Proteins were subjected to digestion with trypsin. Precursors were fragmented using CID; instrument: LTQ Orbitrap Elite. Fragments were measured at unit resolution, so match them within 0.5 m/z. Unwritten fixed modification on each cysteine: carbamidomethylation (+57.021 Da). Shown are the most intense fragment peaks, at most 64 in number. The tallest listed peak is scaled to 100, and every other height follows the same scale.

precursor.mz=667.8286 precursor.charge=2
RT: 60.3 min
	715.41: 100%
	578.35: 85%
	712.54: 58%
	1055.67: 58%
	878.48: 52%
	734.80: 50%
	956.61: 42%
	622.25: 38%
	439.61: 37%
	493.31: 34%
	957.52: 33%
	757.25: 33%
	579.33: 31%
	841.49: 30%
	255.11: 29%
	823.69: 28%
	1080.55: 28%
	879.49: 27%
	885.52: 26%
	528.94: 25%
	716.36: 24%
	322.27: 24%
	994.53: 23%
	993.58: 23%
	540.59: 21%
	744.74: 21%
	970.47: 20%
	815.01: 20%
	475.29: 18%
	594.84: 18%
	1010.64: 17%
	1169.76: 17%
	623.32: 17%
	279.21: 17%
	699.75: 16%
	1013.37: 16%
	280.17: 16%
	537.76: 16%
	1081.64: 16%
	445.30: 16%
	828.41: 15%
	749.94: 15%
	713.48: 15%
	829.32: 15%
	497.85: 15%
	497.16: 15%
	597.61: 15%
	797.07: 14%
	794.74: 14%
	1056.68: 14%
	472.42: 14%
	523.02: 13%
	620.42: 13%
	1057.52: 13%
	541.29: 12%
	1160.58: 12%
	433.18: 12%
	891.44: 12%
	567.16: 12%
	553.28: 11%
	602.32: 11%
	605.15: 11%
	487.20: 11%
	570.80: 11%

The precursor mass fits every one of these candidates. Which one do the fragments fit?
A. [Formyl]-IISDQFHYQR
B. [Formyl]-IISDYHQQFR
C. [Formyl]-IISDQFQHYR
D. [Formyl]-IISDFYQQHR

Result: B, [Formyl]-IISDYHQQFR.

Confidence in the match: 0.85
Fragment ions: 322.27 y2; 578.35 y4; 715.41 y5; 878.48 y6; 439.61 y6(2+); 993.58 y7; 1080.55 y8; 255.11 b2; 620.42 b5; 757.25 b6; 885.52 b7; 1160.58 b9; 602.32 b5-H2O; 579.33 y4 isotope; 716.36 y5 isotope; 879.49 y6 isotope; 1081.64 y8 isotope